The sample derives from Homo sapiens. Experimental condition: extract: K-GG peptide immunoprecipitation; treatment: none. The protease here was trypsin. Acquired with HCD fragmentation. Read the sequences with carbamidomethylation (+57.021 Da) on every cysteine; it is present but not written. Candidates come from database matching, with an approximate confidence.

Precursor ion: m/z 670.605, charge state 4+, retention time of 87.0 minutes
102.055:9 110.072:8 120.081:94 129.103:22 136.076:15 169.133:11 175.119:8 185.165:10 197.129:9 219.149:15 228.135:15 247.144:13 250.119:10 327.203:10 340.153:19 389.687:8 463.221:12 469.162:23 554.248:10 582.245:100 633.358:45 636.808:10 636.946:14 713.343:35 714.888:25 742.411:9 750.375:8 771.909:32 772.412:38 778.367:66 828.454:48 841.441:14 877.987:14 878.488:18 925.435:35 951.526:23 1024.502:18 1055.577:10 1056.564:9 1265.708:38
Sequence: HCGNIPVFVINYPLTLKPFYMR
Assignment confidence: 99%
Organism: Homo sapiens; Measured neutral mass: 2678.391 Da; Residues whose order the peaks leave open: H1-N4, P13-L14, T15-L16, P18-M21
What each peak is:
| m/z | ion |
|---|---|
| 175.119 | y1 |
| 713.343 | y5 |
| 841.441 | y6 |
| 1055.577 | y8 |
| 1265.708 | y10 |
| 633.358 | y10^2+ |
| 714.888 | y11^2+ |
| 771.909 | y12^2+ |
| 828.454 | y13^2+ |
| 877.987 | y14^2+ |
| 951.526 | y15^2+ |
| 469.162 | b4 |
| 582.245 | b5 |
| 340.153 | b6^2+ |
| 778.367 | b7 |
| 389.687 | b7^2+ |
| 925.435 | b8 |
| 463.221 | b8^2+ |
| 1024.502 | b9 |
| 554.248 | a5 |
| 750.375 | a7 |
| 169.133 | int. PV-CO |
| 197.129 | int. PV |
| 219.149 | int. VF-CO |
| 228.135 | int. NI |
| 247.144 | int. VF |
| 327.203 | int. VIN |
| 110.072 | imm. H |
| 120.081 | imm. F |
| 136.076 | imm. Y |
| 772.412 | y12^2+ iso1 |
| 878.488 | y14^2+ iso1 |